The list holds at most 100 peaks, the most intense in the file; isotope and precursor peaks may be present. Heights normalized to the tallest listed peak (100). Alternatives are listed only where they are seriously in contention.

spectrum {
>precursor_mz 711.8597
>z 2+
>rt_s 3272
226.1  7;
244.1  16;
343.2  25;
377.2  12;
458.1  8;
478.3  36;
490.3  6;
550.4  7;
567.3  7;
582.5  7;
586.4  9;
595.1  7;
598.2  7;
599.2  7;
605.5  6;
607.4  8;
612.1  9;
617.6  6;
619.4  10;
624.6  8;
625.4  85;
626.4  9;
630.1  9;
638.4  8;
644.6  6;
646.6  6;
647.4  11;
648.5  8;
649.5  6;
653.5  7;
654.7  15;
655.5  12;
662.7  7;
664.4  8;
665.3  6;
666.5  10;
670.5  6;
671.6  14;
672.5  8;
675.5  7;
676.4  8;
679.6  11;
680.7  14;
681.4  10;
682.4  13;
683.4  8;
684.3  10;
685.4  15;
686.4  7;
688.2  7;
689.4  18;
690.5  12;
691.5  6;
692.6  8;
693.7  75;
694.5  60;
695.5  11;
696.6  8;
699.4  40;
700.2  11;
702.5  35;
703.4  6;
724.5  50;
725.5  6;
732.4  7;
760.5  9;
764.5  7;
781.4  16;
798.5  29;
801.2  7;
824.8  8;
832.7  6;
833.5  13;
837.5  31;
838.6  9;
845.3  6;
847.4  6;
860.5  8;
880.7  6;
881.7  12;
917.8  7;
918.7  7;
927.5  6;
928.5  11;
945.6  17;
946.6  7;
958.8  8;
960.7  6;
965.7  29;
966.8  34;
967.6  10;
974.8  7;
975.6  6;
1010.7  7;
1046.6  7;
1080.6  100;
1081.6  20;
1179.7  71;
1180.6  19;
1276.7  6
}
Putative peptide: NEVDQLVFTTEK
Confidence in the match: firm
Calculated monoisotopic mass: 1421.7038 Da
Mass error: +0.7 ppm
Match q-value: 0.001
Neutral mass: 1421.705 Da
Stretches of unproven order: N1-E2, T10-E11
Peak identities: 1080.6 y9, 625.4 y5, 1179.7 y10, 724.5 y6, 699.4 b6, 478.3 y4, 702.5 precursor-H2O 2+, 837.5 y7, 965.7 y8, 798.5 b7, 343.2 b3, 1081.6 y9 13C, 1180.6 y10 13C, 945.6 b8, 244.1 b2, 781.4 b7-NH3, 682.4 b6-NH3, 377.2 y3, 928.5 b8-NH3, 626.4 y5 13C, 586.4 b5, 838.6 y7 13C, 458.1 b4, 607.4 y5-H2O, 683.4 b6-NH3 13C, 946.6 b8 13C, 1046.6 b9, 226.1 b2-H2O, 1276.7 b11, 927.5 b8-H2O, 725.5 y6 13C

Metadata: Cleavage enzyme: trypsin. Spectra were acquired by CID fragmentation; the instrument was LTQ Orbitrap Velos. Fragment tolerance: 0.5 m/z.